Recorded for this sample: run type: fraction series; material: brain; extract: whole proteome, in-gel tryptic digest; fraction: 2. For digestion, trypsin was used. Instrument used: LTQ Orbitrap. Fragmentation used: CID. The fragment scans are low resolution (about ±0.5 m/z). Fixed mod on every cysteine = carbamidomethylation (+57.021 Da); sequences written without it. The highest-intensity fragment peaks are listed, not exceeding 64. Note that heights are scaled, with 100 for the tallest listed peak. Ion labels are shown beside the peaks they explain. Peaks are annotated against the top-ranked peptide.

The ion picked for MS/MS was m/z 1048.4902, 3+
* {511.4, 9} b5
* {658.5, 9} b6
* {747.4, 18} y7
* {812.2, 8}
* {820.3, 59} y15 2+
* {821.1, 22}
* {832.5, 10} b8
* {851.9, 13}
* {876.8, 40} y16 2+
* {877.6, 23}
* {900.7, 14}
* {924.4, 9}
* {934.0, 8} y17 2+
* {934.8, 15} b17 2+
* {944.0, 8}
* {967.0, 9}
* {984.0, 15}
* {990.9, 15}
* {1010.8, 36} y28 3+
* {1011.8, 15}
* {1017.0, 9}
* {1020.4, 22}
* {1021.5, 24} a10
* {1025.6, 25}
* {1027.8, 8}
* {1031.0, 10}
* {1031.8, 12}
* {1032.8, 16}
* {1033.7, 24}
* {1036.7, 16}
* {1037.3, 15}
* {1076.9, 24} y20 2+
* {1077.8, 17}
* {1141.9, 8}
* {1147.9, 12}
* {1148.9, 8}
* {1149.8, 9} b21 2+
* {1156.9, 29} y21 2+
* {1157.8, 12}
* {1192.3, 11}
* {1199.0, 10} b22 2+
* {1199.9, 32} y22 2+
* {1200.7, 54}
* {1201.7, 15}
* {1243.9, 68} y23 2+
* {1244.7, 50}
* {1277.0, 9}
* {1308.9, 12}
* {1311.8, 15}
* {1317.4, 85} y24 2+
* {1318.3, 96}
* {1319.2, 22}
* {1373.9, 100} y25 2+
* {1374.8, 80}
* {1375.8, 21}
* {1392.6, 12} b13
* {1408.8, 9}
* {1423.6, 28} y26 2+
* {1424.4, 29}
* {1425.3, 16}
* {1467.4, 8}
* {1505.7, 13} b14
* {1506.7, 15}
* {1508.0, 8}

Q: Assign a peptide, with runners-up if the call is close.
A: NPSVIFSSCGDLDLPEHQTSLVSSEDGPR (very strong)

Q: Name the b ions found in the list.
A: b5, b6, b8, b13, b14, b17, b21 and b22.

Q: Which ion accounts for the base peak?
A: At m/z 1373.9: y25 2+, corresponding to the last 25 residues (IFSSCGDLDLPEHQTSLVSSEDGPR), charge 2+.